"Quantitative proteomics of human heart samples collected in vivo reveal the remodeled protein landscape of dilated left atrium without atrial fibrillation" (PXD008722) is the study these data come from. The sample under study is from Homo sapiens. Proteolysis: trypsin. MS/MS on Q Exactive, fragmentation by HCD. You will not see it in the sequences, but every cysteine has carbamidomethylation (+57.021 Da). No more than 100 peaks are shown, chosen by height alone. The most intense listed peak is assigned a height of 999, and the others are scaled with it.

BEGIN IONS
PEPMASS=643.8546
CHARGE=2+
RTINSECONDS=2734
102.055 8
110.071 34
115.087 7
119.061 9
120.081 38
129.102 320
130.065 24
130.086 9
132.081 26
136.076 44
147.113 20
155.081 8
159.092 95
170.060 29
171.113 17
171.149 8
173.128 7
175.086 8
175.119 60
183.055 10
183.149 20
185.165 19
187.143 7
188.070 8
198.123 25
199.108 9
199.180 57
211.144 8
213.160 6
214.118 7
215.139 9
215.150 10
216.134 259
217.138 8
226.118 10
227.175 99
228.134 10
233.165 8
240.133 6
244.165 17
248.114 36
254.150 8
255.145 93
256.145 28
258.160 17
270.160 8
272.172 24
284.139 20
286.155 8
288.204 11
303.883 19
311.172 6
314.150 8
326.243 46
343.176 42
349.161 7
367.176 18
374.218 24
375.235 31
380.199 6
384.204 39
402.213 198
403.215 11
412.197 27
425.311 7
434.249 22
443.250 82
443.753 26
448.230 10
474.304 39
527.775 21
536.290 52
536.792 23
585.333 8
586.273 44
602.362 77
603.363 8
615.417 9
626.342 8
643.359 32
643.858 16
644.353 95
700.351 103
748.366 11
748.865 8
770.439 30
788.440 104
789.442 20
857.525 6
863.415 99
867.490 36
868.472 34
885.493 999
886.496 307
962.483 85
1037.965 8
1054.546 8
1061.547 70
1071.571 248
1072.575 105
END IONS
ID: SKWPWQVSLR (0.99)
Molecular formula: C61H91N17O14
Calculated monoisotopic mass: 1285.6931 Da
Precursor mass error: +1.2 ppm
Matched intensity: 63%
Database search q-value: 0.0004
Residues whose order the peaks leave open: S1-K2
Explained peaks: imm(W) (159.092); y1 (175.119); b2-H2O (198.123); b2-NH3 (199.108); b2 (216.134); b2 isotope (217.138); internal QV (228.134); internal WP-CO (256.145); internal WP (284.139); y2 (288.204); b5++ (343.176); a3 (374.218); y3 (375.235); b3-H2O (384.204); b3 (402.213); b3 isotope (403.215); internal PWQ (412.197); y7-H2O++ (434.249); y7++ (443.250); y7++ isotope (443.753); b7-NH3++ (448.230); y4 (474.304); y8-NH3++ (527.775); y8++ (536.290); y8++ isotope (536.792); y5-NH3 (585.333); y5 (602.362); y5 isotope (603.363); p++ (643.858); y6 (788.440); y6 isotope (789.442); y7-H2O (867.490); y7-NH3 (868.472); y7 (885.493); y7 isotope (886.496); y8-NH3 (1054.546); y8 (1071.571); y8 isotope (1072.575)